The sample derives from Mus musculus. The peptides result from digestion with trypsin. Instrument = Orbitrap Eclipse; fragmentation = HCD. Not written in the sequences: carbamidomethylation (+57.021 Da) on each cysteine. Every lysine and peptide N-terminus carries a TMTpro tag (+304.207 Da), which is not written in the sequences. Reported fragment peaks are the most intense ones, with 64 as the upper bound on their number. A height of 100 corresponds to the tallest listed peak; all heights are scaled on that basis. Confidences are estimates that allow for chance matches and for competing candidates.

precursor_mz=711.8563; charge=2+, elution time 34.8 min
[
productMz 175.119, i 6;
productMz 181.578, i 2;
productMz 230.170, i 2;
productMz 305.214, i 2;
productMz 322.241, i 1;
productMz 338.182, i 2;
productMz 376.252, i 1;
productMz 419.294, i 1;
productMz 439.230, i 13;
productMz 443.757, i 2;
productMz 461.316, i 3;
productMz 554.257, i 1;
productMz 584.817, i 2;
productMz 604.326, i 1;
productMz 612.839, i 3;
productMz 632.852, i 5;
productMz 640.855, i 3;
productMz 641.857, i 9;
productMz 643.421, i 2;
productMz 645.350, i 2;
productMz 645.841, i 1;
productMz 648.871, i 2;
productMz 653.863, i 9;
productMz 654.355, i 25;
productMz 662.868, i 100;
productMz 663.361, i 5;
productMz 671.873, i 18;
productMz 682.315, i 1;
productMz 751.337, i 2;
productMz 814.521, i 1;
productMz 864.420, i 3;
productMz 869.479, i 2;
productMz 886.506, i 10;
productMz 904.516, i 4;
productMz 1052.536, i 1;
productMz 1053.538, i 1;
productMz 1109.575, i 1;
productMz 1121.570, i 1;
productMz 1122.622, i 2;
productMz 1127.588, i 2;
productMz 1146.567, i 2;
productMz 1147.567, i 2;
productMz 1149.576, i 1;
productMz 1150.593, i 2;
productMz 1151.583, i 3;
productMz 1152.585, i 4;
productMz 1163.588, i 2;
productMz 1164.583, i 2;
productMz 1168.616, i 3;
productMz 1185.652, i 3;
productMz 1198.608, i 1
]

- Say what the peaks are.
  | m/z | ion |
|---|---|
| 175.119 | y1 |
| 338.182 | y2 |
| 439.230 | y3 |
| 554.257 | y4 |
| 682.315 | y5 |
| 461.316 | b1 |
| 751.337 | y6-H3PO4 |
| 864.420 | y7-H3PO4 |
| 643.421 | b3-H3PO4 |
| 886.506 | b5-H3PO4 |
| 443.757 | b5-H3PO4 2+ |
| 662.868 | precursor-H3PO4 2+ |
| 305.214 | intact tag |

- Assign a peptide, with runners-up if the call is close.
  RLS[+79.9663]QDTYR
Estimated probability: 0.99